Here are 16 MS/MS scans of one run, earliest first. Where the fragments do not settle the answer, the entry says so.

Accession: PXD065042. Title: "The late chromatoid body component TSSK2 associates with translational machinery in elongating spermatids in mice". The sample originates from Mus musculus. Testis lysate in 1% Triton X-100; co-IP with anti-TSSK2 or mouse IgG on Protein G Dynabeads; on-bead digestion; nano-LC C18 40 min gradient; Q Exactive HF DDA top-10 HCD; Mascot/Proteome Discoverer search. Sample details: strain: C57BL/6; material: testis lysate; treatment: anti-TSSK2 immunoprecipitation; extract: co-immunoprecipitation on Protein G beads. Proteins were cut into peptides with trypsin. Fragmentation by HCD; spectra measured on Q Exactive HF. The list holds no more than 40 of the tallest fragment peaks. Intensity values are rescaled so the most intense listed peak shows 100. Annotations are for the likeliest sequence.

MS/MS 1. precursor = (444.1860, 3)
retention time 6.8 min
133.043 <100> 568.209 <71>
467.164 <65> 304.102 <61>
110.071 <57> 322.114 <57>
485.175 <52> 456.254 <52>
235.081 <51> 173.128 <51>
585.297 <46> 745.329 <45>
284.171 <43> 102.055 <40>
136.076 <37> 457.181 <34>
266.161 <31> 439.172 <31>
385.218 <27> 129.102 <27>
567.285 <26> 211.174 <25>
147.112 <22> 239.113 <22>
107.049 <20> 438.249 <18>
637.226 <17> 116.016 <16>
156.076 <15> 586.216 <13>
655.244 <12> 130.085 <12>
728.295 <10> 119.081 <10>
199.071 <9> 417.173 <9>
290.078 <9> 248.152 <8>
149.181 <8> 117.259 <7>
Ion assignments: 133.043 -> immonium C(cam), 568.209 -> b5-H2O, 467.164 -> b4-H2O, 304.102 -> b3-H2O, 110.071 -> immonium H, 322.114 -> b3, 485.175 -> b4, 456.254 -> y4, 235.081 -> b2, 585.297 -> y5, 745.329 -> y6, 284.171 -> y2, 102.055 -> immonium E, 136.076 -> immonium Y, 457.181 -> a4, 266.161 -> y2-H2O, 385.218 -> y3, 129.102 -> y1-H2O, 567.285 -> y5-H2O, 147.112 -> y1, 239.113 -> internal TH, 438.249 -> y4-H2O, 586.216 -> b5, 130.085 -> y1-NH3, 728.295 -> y6-NH3, 290.078 -> internal C[+57.0215]E
What it could be:
  HN[-17.0265]SYTC[+57.0215]EATHK (likely)

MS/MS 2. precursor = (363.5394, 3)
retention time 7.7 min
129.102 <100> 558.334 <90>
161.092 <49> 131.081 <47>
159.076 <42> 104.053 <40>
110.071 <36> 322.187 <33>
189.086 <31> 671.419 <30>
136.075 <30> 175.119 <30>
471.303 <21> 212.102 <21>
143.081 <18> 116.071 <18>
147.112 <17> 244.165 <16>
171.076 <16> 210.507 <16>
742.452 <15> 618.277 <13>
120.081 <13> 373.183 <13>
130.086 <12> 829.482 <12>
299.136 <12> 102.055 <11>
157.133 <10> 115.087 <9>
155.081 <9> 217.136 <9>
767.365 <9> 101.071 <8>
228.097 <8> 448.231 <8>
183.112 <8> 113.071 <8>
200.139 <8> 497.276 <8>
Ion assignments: 129.102 -> y1-H2O, 558.334 -> y5, 161.092 -> a2, 189.086 -> b2, 671.419 -> y6, 471.303 -> y4, 147.112 -> y1, 244.165 -> y2, 171.076 -> b2-H2O, 742.452 -> y7, 130.086 -> y1-NH3, 829.482 -> y8
What it could be:
  TSASALSARPK (near certain)
Modifications: none; Order not shown by the fragments: T1-S2, A8-R9

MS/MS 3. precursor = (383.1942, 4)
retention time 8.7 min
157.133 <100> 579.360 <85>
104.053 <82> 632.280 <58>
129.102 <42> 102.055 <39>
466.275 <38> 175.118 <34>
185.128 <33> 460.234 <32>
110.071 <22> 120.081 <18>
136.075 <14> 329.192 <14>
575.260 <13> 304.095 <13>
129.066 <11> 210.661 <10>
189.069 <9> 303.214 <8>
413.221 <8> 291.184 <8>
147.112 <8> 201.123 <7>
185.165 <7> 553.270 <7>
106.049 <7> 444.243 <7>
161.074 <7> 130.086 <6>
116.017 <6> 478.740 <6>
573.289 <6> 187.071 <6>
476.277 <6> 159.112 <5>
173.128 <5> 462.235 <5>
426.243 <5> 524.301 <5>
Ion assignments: 104.053 -> immonium M, 102.055 -> immonium E, 175.118 -> y1, 110.071 -> immonium H, 413.221 -> y6^2+, 291.184 -> y4^2+, 444.243 -> b4, 478.740 -> y7^2+, 573.289 -> b5
What it could be:
  KVSEEMEDHRLR via the M+1 peak (very likely)
Modifications: none; Order not shown by the fragments: K1-E4, E7-D8, H9-L11

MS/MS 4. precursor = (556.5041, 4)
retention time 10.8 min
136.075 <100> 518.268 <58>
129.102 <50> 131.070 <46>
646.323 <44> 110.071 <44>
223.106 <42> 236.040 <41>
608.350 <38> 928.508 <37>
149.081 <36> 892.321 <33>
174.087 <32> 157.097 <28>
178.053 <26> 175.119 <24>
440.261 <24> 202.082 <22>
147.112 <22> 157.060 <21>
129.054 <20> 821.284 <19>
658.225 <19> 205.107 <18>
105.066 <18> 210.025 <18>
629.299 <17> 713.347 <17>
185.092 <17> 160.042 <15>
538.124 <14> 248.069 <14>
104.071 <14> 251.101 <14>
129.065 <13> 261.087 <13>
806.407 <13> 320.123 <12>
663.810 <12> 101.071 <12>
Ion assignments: 136.075 -> immonium Y, 129.102 -> y1-H2O, 110.071 -> immonium H, 174.087 -> a2, 202.082 -> b2, 147.112 -> y1, 713.347 -> y12^2+, 806.407 -> y14^2+, 663.810 -> y11^2+
What it could be:
  NSYSC[+57.0215]SVVHEGLHNHH[+15.9949]TTK (long shot)
  NSYSC[+57.0215]SVVH[+15.9949]EGLHNHHTTK (long shot)
  NSYSC[+57.0215]SVVHEGLH[+15.9949]NHHTTK (long shot)
  NSYSC[+57.0215]SVVHEGLHNH[+15.9949]HTTK (long shot)
These differ only in where the modification sits.

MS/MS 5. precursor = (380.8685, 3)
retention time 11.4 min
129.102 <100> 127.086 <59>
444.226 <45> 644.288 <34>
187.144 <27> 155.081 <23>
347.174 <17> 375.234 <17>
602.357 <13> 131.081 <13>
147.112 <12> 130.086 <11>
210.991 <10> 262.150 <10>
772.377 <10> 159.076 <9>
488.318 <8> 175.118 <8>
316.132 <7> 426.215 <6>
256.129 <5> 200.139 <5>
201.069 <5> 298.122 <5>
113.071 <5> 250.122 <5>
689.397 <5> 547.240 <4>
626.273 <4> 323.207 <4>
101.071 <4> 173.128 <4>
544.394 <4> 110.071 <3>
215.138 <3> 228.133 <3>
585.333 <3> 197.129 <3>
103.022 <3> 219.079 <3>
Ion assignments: 129.102 -> y1-H2O, 127.086 -> a2, 444.226 -> y4, 644.288 -> y6, 187.144 -> internal TI-CO, 155.081 -> b2, 347.174 -> y3, 147.112 -> y1, 130.086 -> y1-NH3, 772.377 -> y7, 426.215 -> y4-H2O, 256.129 -> b3, 201.069 -> internal PC, 298.122 -> internal PCP, 250.122 -> y2, 547.240 -> y5, 215.138 -> internal TI, 228.133 -> a3, 197.129 -> internal TI-H2O
What it could be:
  GPTIKPCPPCK (near certain)
Modifications: none; Order not shown by the fragments: G1-P2

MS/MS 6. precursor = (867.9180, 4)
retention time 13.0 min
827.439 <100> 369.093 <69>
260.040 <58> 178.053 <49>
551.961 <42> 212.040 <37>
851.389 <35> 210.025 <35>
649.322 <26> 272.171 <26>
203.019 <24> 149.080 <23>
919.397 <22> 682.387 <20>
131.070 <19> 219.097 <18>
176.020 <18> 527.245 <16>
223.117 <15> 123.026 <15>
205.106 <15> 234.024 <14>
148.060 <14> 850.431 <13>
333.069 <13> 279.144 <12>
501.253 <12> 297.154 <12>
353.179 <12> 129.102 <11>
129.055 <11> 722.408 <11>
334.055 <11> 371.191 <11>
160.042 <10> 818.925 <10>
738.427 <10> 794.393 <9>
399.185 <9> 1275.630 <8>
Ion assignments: 919.397 -> y9, 219.097 -> y2, 148.060 -> y1, 850.431 -> b25^3+, 738.427 -> b7, 794.393 -> b23^3+
What it could be:
  SRPLNAVSQDGKETKAGEAPTENPAPATEQSSAE via the M+1 peak (toss-up)
  SRPLNAVSQDGKETKAGEAPTEN[+0.9840]PAPATEQSSAE (long shot)

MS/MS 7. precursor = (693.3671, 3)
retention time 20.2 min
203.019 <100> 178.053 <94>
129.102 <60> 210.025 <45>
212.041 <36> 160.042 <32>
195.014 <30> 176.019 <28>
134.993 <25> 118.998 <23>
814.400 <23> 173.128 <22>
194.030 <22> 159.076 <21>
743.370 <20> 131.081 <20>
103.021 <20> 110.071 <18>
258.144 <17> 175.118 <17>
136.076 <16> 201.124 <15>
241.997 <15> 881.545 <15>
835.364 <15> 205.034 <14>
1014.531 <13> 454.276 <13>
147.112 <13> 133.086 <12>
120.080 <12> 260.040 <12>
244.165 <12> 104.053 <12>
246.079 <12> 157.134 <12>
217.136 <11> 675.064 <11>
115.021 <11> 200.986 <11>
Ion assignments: 129.102 -> y1-H2O, 814.400 -> y8, 159.076 -> b2, 743.370 -> y7, 131.081 -> a2, 110.071 -> immonium H, 258.144 -> b3, 1014.531 -> y10, 454.276 -> y4, 147.112 -> y1
What it could be:
  SAVADKHELLSLASSN[+0.9840]HLGK (very likely)
Modifications: deamidation on N16; Order not shown by the fragments: S1-A2, A4-L10, S11-L12, S14-N16, H17-G19

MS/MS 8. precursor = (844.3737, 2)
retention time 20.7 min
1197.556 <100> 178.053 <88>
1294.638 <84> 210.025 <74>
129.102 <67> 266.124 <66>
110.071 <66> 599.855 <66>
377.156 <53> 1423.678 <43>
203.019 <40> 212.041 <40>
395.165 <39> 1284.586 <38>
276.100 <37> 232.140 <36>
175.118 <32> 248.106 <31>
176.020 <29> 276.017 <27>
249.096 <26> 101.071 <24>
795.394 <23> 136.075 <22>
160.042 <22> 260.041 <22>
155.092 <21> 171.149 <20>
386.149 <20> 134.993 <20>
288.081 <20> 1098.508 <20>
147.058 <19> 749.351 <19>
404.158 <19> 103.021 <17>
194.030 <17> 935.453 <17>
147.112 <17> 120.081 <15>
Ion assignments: 1197.556 -> y11, 1284.586 -> y12, 276.100 -> b2, 175.118 -> y1, 248.106 -> a2, 101.071 -> immonium Q, 795.394 -> y7, 136.075 -> immonium Y, 386.149 -> b3-H2O, 147.058 -> a1, 404.158 -> b3
What it could be:
  [+43.0058]-MTQSPSSMYASLGER (toss-up)

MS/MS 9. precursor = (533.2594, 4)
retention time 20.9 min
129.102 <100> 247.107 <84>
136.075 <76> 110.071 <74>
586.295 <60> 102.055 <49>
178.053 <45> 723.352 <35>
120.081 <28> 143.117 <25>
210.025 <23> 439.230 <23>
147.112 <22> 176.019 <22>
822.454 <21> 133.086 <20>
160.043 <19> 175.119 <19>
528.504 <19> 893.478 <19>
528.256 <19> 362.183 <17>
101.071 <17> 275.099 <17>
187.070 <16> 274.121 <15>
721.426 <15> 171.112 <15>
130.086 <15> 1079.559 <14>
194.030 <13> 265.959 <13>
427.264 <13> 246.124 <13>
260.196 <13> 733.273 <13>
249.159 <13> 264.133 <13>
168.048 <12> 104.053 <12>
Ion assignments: 136.075 -> immonium Y, 110.071 -> immonium H, 586.295 -> y4, 102.055 -> immonium E, 723.352 -> y5, 120.081 -> immonium F, 143.117 -> internal AV-CO, 439.230 -> y3, 175.119 -> y1, 528.504 -> p-NH3^4+, 893.478 -> y7, 528.256 -> p-H2O^4+, 362.183 -> y5^2+, 101.071 -> a1, 275.099 -> b2-NH3, 274.121 -> b2-H2O, 171.112 -> internal AV, 427.264 -> internal VKQA, 733.273 -> b6-H2O, 264.133 -> a2
What it could be:
  QYESQDEVKQAVHFYTR via the M+2 peak (very likely)
Modifications: none; Order not shown by the fragments: Q1-Q10, A11-V12, Y15-T16

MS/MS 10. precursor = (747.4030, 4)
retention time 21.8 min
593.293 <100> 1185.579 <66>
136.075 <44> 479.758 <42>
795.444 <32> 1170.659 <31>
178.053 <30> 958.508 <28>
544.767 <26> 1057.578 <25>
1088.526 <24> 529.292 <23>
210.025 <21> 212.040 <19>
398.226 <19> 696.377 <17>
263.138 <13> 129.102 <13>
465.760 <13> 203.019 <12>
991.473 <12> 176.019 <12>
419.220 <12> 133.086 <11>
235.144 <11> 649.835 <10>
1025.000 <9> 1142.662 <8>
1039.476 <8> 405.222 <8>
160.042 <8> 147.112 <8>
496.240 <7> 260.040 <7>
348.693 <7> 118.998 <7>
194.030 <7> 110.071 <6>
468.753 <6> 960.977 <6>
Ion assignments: 136.075 -> immonium Y, 479.758 -> y7^2+, 1170.659 -> y9, 958.508 -> y7, 1057.578 -> y8, 529.292 -> y8^2+, 110.071 -> immonium H
What it could be:
  GKIVDFIKDLDSTHVM[+15.9949]IVVNYIFFR via the M+1 peak (toss-up)

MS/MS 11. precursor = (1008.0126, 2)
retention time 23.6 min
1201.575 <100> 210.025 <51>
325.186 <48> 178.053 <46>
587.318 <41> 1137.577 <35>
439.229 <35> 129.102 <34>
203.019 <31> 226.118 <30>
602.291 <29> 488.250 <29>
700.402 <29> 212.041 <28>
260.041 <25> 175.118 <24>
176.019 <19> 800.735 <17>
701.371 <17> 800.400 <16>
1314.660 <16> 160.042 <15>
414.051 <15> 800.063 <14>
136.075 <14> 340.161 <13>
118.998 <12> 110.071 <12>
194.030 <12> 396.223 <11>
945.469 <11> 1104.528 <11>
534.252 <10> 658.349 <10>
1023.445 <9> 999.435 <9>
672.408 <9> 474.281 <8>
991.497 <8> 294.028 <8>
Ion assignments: 1201.575 -> y10, 325.186 -> internal PQV, 587.318 -> internal PQVYV, 1137.577 -> y10-CH4SO, 439.229 -> b4, 129.102 -> y1-H2O, 602.291 -> b5, 488.250 -> internal PQVY, 700.402 -> internal PQVYVL, 701.371 -> b6, 1314.660 -> y11, 136.075 -> immonium Y, 340.161 -> b3, 1104.528 -> y9
What it could be:
  [+43.0058]-APQVYVLPPPEEEM[+15.9949]TKK (long shot)

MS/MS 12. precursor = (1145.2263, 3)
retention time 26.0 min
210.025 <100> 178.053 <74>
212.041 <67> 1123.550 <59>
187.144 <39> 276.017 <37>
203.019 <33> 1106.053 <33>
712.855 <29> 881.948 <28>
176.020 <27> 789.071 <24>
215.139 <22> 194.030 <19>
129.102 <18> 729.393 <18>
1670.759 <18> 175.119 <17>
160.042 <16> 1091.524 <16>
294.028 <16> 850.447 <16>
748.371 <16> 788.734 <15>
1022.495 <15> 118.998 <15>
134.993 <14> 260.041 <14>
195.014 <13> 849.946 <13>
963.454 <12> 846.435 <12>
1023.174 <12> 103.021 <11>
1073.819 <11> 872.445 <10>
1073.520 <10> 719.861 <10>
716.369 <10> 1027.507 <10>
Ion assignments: 1123.550 -> y20-H2O^2+, 187.144 -> a2, 881.948 -> y16^2+, 215.139 -> b2, 729.393 -> y6, 1670.759 -> b15, 175.119 -> y1, 1091.524 -> y9, 850.447 -> y16-CH4SO^2+ M+1, 748.371 -> y13^2+, 849.946 -> y16-CH4SO^2+, 963.454 -> y8, 846.435 -> y15^2+, 1073.520 -> y9-H2O, 719.861 -> y12^2+, 716.369 -> y13-CH4SO^2+
What it could be:
  TLSFGSDLNYATREDAPVGPHLQSM[+15.9949]PSEQIR via the M+1 peak (very likely)
Modifications: oxidation on M25; Order not shown by the fragments: T1-L2, S3-D15, P17-V18, P20-L22, S24-M25, P26-I30

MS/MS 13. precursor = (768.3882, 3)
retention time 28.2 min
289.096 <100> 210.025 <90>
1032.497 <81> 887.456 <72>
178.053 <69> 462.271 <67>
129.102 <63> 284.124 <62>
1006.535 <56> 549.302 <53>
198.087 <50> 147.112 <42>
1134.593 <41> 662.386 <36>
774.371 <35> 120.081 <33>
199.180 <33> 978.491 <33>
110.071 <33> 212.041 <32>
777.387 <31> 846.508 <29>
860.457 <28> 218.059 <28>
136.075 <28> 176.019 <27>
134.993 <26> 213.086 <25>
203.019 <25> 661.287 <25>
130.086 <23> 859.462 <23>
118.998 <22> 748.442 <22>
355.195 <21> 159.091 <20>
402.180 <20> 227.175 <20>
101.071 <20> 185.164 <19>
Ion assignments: 1032.497 -> y9, 887.456 -> b7, 129.102 -> y1-H2O, 284.124 -> internal PDA, 147.112 -> y1, 774.371 -> b6, 120.081 -> b2-NH3^2+, 661.287 -> b5, 130.086 -> y1-NH3, 859.462 -> a7, 355.195 -> y3-H2O, 159.091 -> immonium W
What it could be:
  RVMNC[+57.0215]LIPDAVPSTWTSEPK via the M+2 peak (very likely)
Modifications: carbamidomethylation on C5; Order not shown by the fragments: R1-C5, P8-V11, P12-P19

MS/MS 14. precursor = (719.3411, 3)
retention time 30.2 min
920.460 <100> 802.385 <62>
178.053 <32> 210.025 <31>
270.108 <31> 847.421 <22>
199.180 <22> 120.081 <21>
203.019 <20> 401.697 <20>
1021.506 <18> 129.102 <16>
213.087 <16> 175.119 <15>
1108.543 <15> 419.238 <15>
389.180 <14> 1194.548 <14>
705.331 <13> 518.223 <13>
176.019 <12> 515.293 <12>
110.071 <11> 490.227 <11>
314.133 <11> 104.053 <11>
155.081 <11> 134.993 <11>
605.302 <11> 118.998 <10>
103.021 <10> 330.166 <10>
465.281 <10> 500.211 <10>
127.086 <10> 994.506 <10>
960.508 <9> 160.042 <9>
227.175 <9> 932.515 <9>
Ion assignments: 802.385 -> y7, 120.081 -> immonium F, 401.697 -> y7^2+, 175.119 -> y1, 705.331 -> y6, 104.053 -> immonium M
What it could be:
  GSQSLLFPDTSSMPGLAC[+57.0215]ER via the M+3 peak (toss-up)

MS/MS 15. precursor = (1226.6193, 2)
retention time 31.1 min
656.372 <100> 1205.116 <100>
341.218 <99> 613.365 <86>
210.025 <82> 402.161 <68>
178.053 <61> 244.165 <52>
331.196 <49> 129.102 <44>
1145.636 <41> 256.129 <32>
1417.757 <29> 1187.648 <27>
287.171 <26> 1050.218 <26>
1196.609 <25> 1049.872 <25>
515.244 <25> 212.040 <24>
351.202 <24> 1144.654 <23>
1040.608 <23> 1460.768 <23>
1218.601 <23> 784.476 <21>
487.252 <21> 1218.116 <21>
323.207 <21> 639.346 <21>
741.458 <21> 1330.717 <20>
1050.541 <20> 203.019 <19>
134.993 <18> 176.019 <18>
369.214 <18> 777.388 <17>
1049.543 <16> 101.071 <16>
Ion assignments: -
What it could be: unknown

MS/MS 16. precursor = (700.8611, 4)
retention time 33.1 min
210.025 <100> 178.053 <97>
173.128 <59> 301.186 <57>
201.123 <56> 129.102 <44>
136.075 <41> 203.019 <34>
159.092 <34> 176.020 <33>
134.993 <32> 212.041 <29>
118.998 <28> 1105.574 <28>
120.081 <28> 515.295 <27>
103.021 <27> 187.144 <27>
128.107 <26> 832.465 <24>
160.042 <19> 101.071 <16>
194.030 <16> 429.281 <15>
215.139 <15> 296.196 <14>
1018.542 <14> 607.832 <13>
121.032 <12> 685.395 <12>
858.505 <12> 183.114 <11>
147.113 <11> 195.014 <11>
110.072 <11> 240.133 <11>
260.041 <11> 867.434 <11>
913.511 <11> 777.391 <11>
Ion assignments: 173.128 -> a2, 301.186 -> y3, 201.123 -> b2, 129.102 -> y1-H2O, 136.075 -> immonium Y, 159.092 -> immonium W, 1105.574 -> y9, 120.081 -> immonium F, 832.465 -> y7, 101.071 -> immonium Q, 429.281 -> y4, 296.196 -> b3-H2O, 1018.542 -> y8, 685.395 -> y6, 183.114 -> b2-H2O, 147.113 -> y1
What it could be:
  VTITC[+57.0215]KASQDINSYLSWFQQKPGK via the M+1 peak (very likely)
Modifications: carbamidomethylation on C5; Order not shown by the fragments: V1-T2, I3-L15, P22-G23